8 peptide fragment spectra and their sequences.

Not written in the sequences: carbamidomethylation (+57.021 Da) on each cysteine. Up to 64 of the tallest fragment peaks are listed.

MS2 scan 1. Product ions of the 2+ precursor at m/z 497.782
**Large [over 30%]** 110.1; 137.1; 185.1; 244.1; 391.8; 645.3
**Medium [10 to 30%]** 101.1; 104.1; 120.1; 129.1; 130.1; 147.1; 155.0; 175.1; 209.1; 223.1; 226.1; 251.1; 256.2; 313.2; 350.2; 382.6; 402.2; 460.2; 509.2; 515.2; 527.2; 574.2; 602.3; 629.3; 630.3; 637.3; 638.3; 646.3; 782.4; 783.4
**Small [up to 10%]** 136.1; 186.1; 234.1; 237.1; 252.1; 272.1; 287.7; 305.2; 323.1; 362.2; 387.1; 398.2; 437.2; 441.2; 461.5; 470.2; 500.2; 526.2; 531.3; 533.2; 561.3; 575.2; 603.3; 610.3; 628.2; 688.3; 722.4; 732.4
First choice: LVHANFGTK[Label:13C(6)15N(2)]
Posterior probability: 0.99
Matched intensity: 49%; Bond coverage: 8 of 8; Organism: Homo sapiens; Precursor neutral mass: 993.549 Da
Marked peaks:
ion	m/z
y7²⁺	391.8
imm. H	110.1
y6	645.3
a2	185.1
y1-H2O	137.1
y7	782.4
y5	574.2
y1	155.0
y6 iso1	646.3
imm. F	120.1
b3	350.2
y3	313.2
y7 iso1	783.4
y4	460.2
y2	256.2
y5²⁺	287.7
y5 iso1	575.2
y6²⁺	323.1
y8²⁺	441.2
y6-NH3	628.2
b7-NH3	722.4

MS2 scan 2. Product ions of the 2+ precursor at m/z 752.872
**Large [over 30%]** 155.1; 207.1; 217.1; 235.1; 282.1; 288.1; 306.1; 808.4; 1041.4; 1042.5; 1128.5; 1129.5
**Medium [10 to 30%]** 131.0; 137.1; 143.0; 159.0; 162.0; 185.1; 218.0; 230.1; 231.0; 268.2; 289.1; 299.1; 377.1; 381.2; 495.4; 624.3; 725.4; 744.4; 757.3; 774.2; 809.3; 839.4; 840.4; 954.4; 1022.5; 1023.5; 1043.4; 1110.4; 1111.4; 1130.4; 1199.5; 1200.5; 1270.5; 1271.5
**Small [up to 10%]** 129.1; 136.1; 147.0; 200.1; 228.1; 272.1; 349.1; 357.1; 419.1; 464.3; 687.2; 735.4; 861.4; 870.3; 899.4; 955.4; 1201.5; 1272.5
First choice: FSAASSDNTENLIK[Label:13C(6)15N(2)]
Posterior probability: 0.99
Matched intensity: 61%; Bond coverage: 12 of 13; Organism: Homo sapiens; Precursor neutral mass: 1503.729 Da
Marked peaks:
ion	m/z
b2-H2O	217.1
b3-H2O	288.1
y10	1128.5
y10 iso1	1129.5
y9	1041.4
a2	207.1
b3	306.1
b2	235.1
y1	155.1
y9 iso1	1042.5
y1-H2O	137.1
y4	495.4
y11	1199.5
y8	954.4
y11 iso1	1200.5
y7	839.4
y6	725.4
y3	381.2
y2	268.2
y5	624.3
y12	1270.5
y7 iso1	840.4
b4	377.1
y8 iso1	955.4
a4	349.1
b5	464.3

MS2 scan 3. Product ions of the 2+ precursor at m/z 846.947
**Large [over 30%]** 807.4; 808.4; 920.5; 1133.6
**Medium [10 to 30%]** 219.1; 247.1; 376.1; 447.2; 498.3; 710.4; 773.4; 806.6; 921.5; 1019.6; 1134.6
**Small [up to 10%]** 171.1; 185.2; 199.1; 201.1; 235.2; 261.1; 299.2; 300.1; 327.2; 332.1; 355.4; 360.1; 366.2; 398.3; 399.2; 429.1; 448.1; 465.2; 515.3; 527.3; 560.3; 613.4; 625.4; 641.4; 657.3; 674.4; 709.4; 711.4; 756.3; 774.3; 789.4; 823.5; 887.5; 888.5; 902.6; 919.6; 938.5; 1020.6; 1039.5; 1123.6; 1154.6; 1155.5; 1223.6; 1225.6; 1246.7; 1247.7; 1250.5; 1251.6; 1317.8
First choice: DMEALNVLPPDVLTR[Label:13C(6)15N(4)]
Posterior probability: 0.99
Matched intensity: 76%; Bond coverage: 11 of 14; Organism: Homo sapiens; Precursor neutral mass: 1691.879 Da
Marked peaks:
ion	m/z
y7	807.4
y8	920.5
y7 iso1	808.4
y10	1133.6
y6	710.4
y8 iso1	921.5
b4	447.2
b3	376.1
y4	498.3
y10 iso1	1134.6
y9	1019.6
b2	247.1
b7	773.4
a2	219.1
y7-H2O or y14²⁺	789.4
y1	185.2
y11	1246.7
y6 iso1	711.4
y5	613.4
b5	560.3
y9 iso1	1020.6
y11 iso1	1247.7
b7-NH3	756.3
b7 iso1	774.3
b6-NH3	657.3
b6	674.4
b4-H2O	429.1
b4 iso1	448.1
y8-H2O	902.6
y12	1317.8

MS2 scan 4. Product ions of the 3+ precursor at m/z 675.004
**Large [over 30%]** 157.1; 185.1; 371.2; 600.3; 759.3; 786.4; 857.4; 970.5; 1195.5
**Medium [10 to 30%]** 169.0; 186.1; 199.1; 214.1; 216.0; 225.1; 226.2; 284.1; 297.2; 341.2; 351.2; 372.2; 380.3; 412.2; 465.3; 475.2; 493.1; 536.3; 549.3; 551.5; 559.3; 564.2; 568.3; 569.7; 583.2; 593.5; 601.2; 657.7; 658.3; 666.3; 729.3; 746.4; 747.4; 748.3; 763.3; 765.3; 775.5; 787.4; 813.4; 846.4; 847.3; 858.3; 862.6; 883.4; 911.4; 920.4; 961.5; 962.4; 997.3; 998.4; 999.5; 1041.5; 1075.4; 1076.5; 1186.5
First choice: ALVNTTGYQNDSPLHDAAK[Label:13C(6)15N(2)]
Posterior probability: 0.99
Matched intensity: 36%; Bond coverage: 13 of 18; Organism: Homo sapiens; Precursor neutral mass: 2021.990 Da
Marked peaks:
ion	m/z
b2	185.1
a2	157.1
b6	600.3
y7	759.3
y2	226.2
y8	846.4
b4-H2O or y7²⁺	380.3
y10	1075.4
y5	549.3
b9²⁺ or y13³⁺	475.2
y3	297.2
y15²⁺	813.4
y9	961.5
y4	412.2
y8 iso1	847.3
y14²⁺	763.3
y9 iso1	962.4
b6 iso1	601.2
y10 iso1	1076.5
y17²⁺ or a9	920.4
b3	284.1
b6-NH3	583.2

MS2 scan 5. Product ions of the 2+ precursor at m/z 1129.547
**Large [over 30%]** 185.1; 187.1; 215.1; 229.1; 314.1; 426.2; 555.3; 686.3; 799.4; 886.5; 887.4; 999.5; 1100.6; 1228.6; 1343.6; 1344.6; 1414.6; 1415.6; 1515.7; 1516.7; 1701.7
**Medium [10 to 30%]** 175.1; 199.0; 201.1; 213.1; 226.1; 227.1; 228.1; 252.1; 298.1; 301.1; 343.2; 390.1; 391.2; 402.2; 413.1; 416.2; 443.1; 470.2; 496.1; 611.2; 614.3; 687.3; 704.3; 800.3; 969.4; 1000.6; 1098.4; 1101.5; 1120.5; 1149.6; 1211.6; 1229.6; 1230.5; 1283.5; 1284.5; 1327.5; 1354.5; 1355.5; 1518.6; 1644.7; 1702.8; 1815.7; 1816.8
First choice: DVVENGETADQTLSLMEQLR[Label:13C(6)15N(4)]
Posterior probability: 0.99
Matched intensity: 74%; Bond coverage: 18 of 19; Organism: Homo sapiens; Precursor neutral mass: 2257.079 Da
Marked peaks:
ion	m/z
y7	886.5
y11	1343.6
y13	1515.7
y10	1228.6
y9	1100.6
b2	215.1
y12	1414.6
y5	686.3
a2	187.1
y8	999.5
y13 iso1	1516.7
y11 iso1	1344.6
b3	314.1
y12 iso1	1415.6
y4	555.3
y6	799.4
y15	1701.7
y1	185.1
y3	426.2
y7 iso1	887.4
y15 iso1	1702.8
y2	298.1
y9 iso1	1101.5
y10 iso1	1229.6
b6	614.3
y16 or b17-NH3	1815.7
b13-NH3	1355.5
y10-NH3	1211.6
b13-H2O	1354.5
y8 iso1	1000.6
precursor-H2O²⁺	1120.5
y5 iso1	687.3
y14	1644.7
b4	443.1
y6 iso1	800.3

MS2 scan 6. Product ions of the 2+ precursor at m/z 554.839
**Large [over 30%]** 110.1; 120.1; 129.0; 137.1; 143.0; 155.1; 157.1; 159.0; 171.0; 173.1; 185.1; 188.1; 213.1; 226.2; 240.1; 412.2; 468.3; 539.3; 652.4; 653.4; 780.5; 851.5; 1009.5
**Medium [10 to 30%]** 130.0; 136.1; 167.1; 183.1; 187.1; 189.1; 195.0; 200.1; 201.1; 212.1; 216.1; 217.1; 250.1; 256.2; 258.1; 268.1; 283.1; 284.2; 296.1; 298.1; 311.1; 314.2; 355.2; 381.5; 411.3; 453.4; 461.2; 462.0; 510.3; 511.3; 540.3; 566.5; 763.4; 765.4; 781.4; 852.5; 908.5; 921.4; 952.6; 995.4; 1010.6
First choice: VGTAQLALVAR[Label:13C(6)15N(4)]
Posterior probability: 0.99
Matched intensity: 43%; Bond coverage: 10 of 10; Organism: Homo sapiens; Precursor neutral mass: 1107.663 Da
Marked peaks:
ion	m/z
y6	652.4
y5	539.3
y7	780.5
y1	185.1
a2	129.0
y8	851.5
y4	468.3
b2	157.1
y10	1009.5
y6 iso1	653.4
b3-H2O	240.1
y7 iso1	781.4
b3	258.1
y1-H2O	167.1
y3	355.2
y5 iso1	540.3
y2	256.2
y8 iso1	852.5
y10 iso1	1010.6
y9	952.6
b4-H2O	311.1

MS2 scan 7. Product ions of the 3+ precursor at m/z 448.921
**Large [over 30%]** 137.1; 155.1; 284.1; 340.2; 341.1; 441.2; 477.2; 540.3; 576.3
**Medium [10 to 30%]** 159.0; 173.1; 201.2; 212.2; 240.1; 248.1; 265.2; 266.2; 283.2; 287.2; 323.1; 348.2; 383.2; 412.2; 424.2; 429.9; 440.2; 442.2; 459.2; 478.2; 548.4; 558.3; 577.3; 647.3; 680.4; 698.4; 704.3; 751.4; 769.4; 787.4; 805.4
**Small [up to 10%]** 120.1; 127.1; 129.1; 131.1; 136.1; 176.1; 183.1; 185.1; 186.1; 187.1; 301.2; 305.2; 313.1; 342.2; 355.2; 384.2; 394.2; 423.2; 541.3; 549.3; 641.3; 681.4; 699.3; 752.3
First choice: K[Label:13C(6)15N(2)]GPGEVAGTVTGQK[Label:13C(6)15N(2)]
Posterior probability: 0.99
Matched intensity: 58%; Bond coverage: 10 of 13; Organism: Homo sapiens; Precursor neutral mass: 1343.741 Da
Marked peaks:
ion	m/z
y4	441.2
y1-H2O	137.1
b5	477.2
b6 or y12²⁺	576.3
y3	340.2
y1	155.1
y5	540.3
y7	698.4
y2-NH3	266.2
y4 iso1	442.2
b5-H2O	459.2
y2	283.2
y3-NH3	323.1
b5 iso1	478.2
b9-H2O	787.4
y2-H2O	265.2
b8	704.3
b7	647.3
y4-NH3	424.2
y8	769.4
b6-H2O	558.3
b4	348.2
b9	805.4
y7 iso1	699.3
y6	641.3
y5 iso1	541.3
y4-H2O	423.2
b2-H2O	176.1

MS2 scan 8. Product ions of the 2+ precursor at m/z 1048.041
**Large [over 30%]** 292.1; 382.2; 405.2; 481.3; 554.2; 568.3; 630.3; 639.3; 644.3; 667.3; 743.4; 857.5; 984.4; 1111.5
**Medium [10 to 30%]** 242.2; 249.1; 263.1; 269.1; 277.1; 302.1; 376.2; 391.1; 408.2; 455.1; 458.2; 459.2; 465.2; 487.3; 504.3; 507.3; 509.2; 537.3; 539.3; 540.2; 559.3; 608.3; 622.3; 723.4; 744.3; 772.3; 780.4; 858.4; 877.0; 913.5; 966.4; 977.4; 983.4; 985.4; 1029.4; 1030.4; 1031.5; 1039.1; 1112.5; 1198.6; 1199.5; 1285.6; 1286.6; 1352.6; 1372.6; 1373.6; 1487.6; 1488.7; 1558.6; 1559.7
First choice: K[Label:13C(6)15N(2)]VTAEADSSSPTGILATSESK[Label:13C(6)15N(2)]
Posterior probability: 0.99
Matched intensity: 40%; Bond coverage: 13 of 20; Organism: Homo sapiens; Precursor neutral mass: 2094.067 Da
Marked peaks:
ion	m/z
y11	1111.5
y6	630.3
y7	743.4
b10	984.4
y12	1198.6
y2	242.2
precursor-H2O²⁺	1039.1
y14	1372.6
y5	559.3
b4-NH3	391.1
y4	458.2
y16	1558.6
y11 iso1	1112.5
b7	723.4
y15	1487.6
y9	913.5
y13	1285.6
y14 iso1	1373.6
y15 iso1	1488.7
b5	537.3
a5	509.2
y16 iso1	1559.7
y13 iso1	1286.6
b6	608.3
b10 iso1	985.4
b10-H2O	966.4
y12 iso1	1199.5
b4	408.2
b14	1352.6
y7 iso1	744.3

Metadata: The specimen is from Homo sapiens. Instrument for these spectra: Orbitrap Fusion. Fragment m/z values are accurate only to about 0.5.